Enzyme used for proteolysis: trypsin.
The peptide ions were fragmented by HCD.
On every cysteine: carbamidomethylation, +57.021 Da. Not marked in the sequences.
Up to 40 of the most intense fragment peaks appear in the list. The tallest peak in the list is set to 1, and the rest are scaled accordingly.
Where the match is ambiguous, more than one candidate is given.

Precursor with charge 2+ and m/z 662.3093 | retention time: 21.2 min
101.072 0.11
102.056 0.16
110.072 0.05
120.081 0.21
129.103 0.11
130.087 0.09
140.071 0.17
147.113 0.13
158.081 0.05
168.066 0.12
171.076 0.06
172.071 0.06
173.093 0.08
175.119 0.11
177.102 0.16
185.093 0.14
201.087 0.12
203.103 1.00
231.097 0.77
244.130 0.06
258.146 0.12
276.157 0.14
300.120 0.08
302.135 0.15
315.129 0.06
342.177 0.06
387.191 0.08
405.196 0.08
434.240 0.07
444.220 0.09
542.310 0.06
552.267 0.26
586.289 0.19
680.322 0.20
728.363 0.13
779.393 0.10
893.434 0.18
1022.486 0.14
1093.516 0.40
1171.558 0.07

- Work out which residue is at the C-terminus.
  Lysine, written K.

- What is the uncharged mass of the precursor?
  Using (m/z − 1.00728) × 2, the mass is 1322.604 Da.

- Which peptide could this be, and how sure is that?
  TEAENVQFEEK
Probability correct: 0.99

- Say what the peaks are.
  {"imm. Q": 101.072, "imm. E": 102.056, "imm. F": 120.081, "y1-18": 129.103, "y1-17": 130.087, "y1": 147.113, "internal EA-28": 173.093, "internal EA": 201.087, "a2": 203.103, "b2": 231.097, "y2-18": 258.146, "y2": 276.157, "b3": 302.135, "internal AEN": 315.129, "internal NVQ": 342.177, "y3-18": 387.191, "y3": 405.196, "y4": 552.267, "y5": 680.322, "y6": 779.393, "y7": 893.434, "y8": 1022.486, "y9": 1093.516}